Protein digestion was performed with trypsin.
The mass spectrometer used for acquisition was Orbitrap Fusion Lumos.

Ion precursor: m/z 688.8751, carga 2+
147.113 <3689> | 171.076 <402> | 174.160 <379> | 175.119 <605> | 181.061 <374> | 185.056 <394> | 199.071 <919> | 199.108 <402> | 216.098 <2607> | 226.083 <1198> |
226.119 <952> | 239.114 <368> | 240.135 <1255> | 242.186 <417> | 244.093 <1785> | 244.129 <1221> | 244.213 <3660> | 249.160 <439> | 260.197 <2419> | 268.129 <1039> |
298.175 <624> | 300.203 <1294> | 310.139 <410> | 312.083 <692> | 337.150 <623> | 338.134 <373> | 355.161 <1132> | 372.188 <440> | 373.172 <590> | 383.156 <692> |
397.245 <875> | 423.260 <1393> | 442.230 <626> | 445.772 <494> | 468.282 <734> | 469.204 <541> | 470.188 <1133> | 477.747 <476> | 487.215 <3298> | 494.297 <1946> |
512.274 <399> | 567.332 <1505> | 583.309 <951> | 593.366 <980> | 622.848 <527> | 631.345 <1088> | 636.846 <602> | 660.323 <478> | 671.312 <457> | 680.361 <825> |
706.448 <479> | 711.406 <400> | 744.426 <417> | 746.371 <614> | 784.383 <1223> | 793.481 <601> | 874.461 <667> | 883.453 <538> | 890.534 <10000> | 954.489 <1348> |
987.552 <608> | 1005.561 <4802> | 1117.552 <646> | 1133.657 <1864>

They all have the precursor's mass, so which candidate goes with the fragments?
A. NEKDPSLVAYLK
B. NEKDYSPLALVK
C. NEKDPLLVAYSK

The answer is A, NEKDPSLVAYLK. The b and y ion matches total 22 for A, 9 for B and 11 for C.

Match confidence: 99%
Fragment assignments: y1 147.113, y2 260.197, y3 423.260, y4 494.297, y5 593.366, y6 706.448, y7 793.481, y7^2+ 397.245, y8 890.534, y8^2+ 445.772, y9 1005.561, y10 1133.657, y10^2+ 567.332, b2 244.093, b3 372.188, b4 487.215, b7 784.383, b8 883.453, b8^2+ 442.230, b9 954.489, b9^2+ 477.747, b10 1117.552, y2-H2O 242.186, y9-H2O 987.552, y11-H2O^2+ 622.848, b2-H2O 226.083, b3-NH3 355.161, b4-H2O 469.204, b4-NH3 470.188, a2 216.098, prec-NH3^2+ 680.361, internal KD 244.129, internal PSL 298.175, internal EKD 373.172, internal PSLVA 468.282, internal PSLVAY 631.345